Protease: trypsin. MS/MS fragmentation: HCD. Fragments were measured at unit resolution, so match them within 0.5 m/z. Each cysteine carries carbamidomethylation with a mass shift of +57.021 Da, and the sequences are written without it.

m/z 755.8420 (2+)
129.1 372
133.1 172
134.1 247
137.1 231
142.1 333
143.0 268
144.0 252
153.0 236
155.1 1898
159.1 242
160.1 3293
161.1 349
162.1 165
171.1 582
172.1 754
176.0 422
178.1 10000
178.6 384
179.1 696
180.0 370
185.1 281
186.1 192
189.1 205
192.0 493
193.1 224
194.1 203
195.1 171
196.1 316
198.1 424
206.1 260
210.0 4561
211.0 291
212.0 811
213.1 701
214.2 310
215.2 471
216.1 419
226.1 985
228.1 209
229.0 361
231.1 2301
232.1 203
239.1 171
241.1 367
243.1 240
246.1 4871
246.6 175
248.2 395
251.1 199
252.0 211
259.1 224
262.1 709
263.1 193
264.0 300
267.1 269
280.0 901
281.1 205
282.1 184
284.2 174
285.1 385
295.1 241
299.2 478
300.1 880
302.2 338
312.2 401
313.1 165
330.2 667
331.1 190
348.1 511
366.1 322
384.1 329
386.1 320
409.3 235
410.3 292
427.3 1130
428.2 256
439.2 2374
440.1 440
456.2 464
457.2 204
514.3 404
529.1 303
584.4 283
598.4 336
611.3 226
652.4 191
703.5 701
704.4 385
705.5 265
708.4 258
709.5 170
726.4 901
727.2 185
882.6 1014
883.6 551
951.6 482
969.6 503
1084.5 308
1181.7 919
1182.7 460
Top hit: GGGASPDSPNSKPQPD (0.99)
Chemical formula: C61H95N19O26
Calculated mass: 1509.6696 Da
Backbone bonds with an ion: 10 of 15
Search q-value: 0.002
Observed mass: 1509.669 Da
Order not fixed by the main ion series: A4-S5, N10-S11, P13-Q14
Ions assigned:
134.1,y1
231.1,y2
456.2,y4
584.4,y5
882.6,y8
969.6,y9
1084.5,y10
1181.7,y11
172.1,b3
330.2,b5
427.3,b6
726.4,b9
951.6,y9-H2O
312.2,b5-H2O
409.3,b6-H2O
611.3,b8-H2O
708.4,b9-H2O
215.2,a4
302.2,a5
514.3,a7
428.2,b6 isotope
883.6,y8 isotope
1182.7,y11 isotope